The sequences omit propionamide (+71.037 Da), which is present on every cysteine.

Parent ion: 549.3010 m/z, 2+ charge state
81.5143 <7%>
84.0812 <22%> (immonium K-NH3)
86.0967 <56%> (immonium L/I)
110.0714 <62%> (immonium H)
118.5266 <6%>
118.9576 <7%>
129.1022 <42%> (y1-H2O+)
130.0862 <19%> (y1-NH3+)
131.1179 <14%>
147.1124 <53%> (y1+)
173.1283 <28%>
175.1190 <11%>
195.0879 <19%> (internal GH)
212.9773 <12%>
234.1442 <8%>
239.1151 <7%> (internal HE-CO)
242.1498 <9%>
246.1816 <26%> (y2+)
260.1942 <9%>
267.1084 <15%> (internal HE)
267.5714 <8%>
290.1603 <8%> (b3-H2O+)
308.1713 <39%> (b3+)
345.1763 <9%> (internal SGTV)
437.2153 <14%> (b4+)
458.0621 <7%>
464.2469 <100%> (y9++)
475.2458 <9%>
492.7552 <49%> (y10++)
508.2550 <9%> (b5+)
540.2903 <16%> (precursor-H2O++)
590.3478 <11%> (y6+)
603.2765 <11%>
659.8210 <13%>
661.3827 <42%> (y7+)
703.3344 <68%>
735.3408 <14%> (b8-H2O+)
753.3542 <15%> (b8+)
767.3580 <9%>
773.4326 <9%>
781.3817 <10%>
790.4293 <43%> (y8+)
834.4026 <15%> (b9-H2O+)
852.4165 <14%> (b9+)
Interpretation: LGHEASGTVVK
Certainty: 0.99
Elemental formula: C47H80N14O16; Precursor mass error: -0.2 ppm; Matched intensity: 74%; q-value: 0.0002; Protein match: Sorbitol dehydrogenase (SORD, Q58D31); Protein positions: 67-77; Observed mass: 1096.587 Da; Stretches of unproven order: S6-T8

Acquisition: The sample was sourced from Bos taurus. Sample conditions: strain: German Holstein; material: kidney cortex and medulla; medium: total mixed ration, 15% crude protein. Digestion was done with trypsin. Acquired on Q Exactive HF.